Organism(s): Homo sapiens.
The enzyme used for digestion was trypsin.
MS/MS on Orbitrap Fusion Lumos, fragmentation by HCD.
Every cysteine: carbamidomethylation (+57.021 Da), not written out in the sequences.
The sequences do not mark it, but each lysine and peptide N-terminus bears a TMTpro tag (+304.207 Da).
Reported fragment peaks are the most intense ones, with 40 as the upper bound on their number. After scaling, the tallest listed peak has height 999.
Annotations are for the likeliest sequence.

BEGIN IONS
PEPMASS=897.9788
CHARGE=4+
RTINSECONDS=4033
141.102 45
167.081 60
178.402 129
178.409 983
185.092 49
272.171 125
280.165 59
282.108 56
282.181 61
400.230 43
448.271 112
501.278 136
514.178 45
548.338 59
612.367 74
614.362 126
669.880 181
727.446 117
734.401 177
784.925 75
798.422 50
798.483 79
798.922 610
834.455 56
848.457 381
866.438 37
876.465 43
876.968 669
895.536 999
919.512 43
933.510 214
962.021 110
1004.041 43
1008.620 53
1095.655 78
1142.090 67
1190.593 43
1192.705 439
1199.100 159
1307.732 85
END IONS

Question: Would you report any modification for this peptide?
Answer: No, none.

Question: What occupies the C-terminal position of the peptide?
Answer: R = arginine.

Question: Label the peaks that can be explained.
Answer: 272.171 y2, 400.230 y3, 501.278 y4, 614.362 y5, 727.446 y6, 798.483 y7, 895.536 y8, 448.271 y8^2+, 1008.620 y9, 1192.705 y11, 1307.732 y12, 548.338 b4^2+, 612.367 b5^2+, 669.880 b6^2+, 734.401 b7^2+, 798.922 b8^2+, 848.457 b9^2+, 876.968 b10^2+, 933.510 b11^2+, 962.021 b12^2+, 1199.100 b16^2+, 1190.593 b16-NH3^2+, 167.081 int. PS-H2O, 185.092 int. PS, 282.181 int. LPA

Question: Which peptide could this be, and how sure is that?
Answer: KTQEQDEEVGLGTEEDPSLPALLTQPR
Chance of being right: 0.99

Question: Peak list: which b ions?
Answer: b4, b5, b6, b7, b8, b9, b10, b11, b12 and b16.

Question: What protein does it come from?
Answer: DNA-directed RNA polymerase I subunit RPA1 (POLR1A, O95602), residues 1458 to 1484.

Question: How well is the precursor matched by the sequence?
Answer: Expected m/z 897.9777; deviation +1.3 ppm.

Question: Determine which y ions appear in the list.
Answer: y2, y3, y4, y5, y6, y7, y8, y9, y11 and y12.